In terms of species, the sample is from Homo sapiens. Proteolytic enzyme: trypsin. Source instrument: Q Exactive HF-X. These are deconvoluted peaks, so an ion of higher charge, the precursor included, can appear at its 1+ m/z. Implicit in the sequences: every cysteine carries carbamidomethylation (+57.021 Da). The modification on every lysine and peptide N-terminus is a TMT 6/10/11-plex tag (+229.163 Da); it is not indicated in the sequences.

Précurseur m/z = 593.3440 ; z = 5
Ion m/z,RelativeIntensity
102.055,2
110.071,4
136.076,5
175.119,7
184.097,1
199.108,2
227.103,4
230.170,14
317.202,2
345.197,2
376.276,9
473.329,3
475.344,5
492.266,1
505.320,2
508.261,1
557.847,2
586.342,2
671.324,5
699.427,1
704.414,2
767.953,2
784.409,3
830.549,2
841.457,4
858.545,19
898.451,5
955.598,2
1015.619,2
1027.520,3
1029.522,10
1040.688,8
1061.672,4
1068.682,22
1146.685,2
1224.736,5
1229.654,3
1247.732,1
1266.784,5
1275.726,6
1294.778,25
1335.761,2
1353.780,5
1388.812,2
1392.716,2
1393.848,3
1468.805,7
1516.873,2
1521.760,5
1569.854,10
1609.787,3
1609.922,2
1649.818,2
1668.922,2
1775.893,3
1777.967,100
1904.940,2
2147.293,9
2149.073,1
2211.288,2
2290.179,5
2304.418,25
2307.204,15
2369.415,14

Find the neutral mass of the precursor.
It comes to 2961.684 Da, via (m/z − 1.00728) × 5.

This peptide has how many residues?
Peptide length = 18 residues.

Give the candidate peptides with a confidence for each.
SPSKPLPEVTDEYKNDVK
Match confidence: firm, 99%
Lower-ranked matches: none found

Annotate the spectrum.
y1+ (376.276), y2+ (475.344), y4+ (704.414), y5+ (1061.672), y6+ (1224.736), y7+ (1353.780), y8+ (1468.805), y9+ (1569.854), y10+ (1668.922), b1+ (317.202), b4+ (858.545), b5+ (955.598), b6+ (1068.682), b8+ (1294.778), b9+ (1393.848), b11+ (1609.922), y7-H2O+ (1335.761), a4+ (830.549), a6+ (1040.688), a8+ (1266.784), Imm-E (102.055), Imm-Y (136.076), tag ion (230.170)